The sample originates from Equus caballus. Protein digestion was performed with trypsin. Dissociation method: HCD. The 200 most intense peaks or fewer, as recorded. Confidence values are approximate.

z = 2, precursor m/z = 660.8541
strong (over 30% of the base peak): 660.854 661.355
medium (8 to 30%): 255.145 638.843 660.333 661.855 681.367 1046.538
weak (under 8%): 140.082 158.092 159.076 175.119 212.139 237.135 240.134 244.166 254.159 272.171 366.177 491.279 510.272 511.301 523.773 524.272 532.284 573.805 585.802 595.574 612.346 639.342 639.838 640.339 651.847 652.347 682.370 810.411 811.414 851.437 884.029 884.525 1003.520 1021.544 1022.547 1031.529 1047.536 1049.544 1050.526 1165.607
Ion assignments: y1-NH3+ = 158.092, b2+ = 159.076, y1+ = 175.119, b3-H2O+ = 240.134, y2-H2O+ = 254.159, y2-NH3+ = 255.145, y2+ = 272.171, y5-NH3+ = 510.272, b5+ = 511.301, y10-NH3++ = 523.773, y10-NH3++ iso1 = 524.272, y10++ = 532.284, parent-H2O++ = 651.847, parent-NH3++ = 652.347, parent++ = 660.854, parent++ iso1 = 661.355, parent++ iso2 = 661.855, y7+ = 681.367, y7+ iso1 = 682.370, y8+ = 810.411, y8+ iso1 = 811.414, b9+ = 851.437, a11+ = 1021.544, a11+ iso1 = 1022.547, b11-H2O+ = 1031.529, y10-NH3+ = 1046.538, y10-NH3+ iso1 = 1047.536, b11+ = 1049.544
Peptide call: ASVPREPGGPTPR
Assignment confidence: 99%
Other possibilities: none found
PTMs: none
Calculated mass: 1319.6946 Da
Precursor mass error: -0.7 ppm
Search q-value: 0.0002
Protein match: Phosphoribosylformylglycinamidine synthase (PFAS, F7DW21)
Location: 1108-1120
Organism: Equus caballus
Measured neutral mass: 1319.694 Da
Stretches of unproven order: A1-S2, P4-R5, P7-G9, P10-T11